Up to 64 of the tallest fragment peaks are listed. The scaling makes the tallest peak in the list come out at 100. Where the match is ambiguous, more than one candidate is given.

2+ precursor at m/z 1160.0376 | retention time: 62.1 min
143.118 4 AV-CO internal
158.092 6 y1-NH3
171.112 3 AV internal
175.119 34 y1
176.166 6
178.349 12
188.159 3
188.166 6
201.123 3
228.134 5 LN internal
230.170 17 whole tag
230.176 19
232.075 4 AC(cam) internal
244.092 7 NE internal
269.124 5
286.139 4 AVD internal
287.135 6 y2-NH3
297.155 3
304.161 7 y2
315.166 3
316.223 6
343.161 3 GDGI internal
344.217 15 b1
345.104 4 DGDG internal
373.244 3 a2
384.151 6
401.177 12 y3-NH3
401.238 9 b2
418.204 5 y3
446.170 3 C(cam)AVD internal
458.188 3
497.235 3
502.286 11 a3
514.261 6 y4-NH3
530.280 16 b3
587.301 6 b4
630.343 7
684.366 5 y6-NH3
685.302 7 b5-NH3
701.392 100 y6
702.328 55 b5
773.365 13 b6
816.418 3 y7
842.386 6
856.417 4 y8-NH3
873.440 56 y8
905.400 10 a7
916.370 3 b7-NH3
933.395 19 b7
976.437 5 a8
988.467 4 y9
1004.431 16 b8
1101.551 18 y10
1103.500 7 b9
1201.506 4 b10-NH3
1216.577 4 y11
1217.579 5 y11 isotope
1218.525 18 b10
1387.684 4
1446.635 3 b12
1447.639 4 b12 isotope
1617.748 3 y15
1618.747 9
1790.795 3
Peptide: (tmt)-NGEGDAC(cam)AVDIDGDGILNER [high]
Mods: a TMT 6/10/11-plex tag on the N-terminus and carbamidomethylation on C7; Elemental formula: C90[13C]4H152N27[15N]O38S; Monoisotopic mass: 2318.0648 Da; Cleavages seen: 17 of 19; Protein match: Thrombospondin-1 (Thbs1, P35441); Position in protein: 791-810; Order not shown by the fragments: G15-L17

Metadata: Species listed for the study: Homo sapiens and Mus musculus. The digesting enzyme was trypsin. Acquired on LTQ Orbitrap with HCD.